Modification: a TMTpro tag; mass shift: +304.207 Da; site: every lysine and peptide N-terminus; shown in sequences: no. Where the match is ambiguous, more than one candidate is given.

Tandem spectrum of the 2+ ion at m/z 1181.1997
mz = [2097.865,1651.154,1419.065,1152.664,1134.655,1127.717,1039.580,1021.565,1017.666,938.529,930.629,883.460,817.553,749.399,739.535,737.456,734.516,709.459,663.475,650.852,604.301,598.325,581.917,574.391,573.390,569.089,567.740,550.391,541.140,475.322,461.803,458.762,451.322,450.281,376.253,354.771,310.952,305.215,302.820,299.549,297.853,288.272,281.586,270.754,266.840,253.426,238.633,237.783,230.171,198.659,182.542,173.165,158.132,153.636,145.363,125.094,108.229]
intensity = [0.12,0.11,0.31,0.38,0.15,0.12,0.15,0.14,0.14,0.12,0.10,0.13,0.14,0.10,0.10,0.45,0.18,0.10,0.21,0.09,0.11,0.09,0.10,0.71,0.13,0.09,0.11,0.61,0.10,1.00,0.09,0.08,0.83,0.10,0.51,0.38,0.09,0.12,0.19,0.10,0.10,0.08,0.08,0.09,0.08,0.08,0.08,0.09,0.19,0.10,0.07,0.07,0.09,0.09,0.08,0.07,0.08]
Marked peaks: y(1) 451.32 | y(2) 550.39 | y(3) 663.48 | y(4) 734.52 | b(1) 376.25 | b(2) 475.32 | b(3) 574.39 | b(4) 737.46 | b(6) 938.53 | b(7) 1039.58 | b(8) 1152.66 | y(5)-CH4SO 817.55 | y(6)-CH4SO 930.63 | y(7)-CH4SO 1017.67 | b(7)-H2O 1021.57 | b(8)-H2O 1134.66 | a(4) 709.46 | cleaved tag 305.22
Rank 1: AVVYSNTIQSIM[Oxidation]AIVK, 0.99
Molecular formula: C94[13C]14H183N21[15N]4O30S
Precursor error: +9.1 ppm
Matched intensity: 58%
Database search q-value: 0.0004
Protein: Guanine nucleotide-binding protein G(i) subunit alpha-2 (Gnai2, P08752)
Position in protein: 71-86
Organism: Mus musculus
Observed mass: 2360.385 Da

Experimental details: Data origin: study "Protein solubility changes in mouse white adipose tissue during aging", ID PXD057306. The biological material was derived from Mus musculus. Tissue fractions run on short SDS gels, in-gel trypsin digestion, 18-plex TMT labeling, pooling, basic pH reverse phase fractionation; nano C18 90 min gradient, Q Exactive HF data-dependent HCD MS/MS. Sample details: run type: fraction series; material: white adipose tissue; fraction: basic pH reverse phase fraction 12. The protease used was trypsin. Fragmentation was carried out by HCD, with Q Exactive HF as the instrument.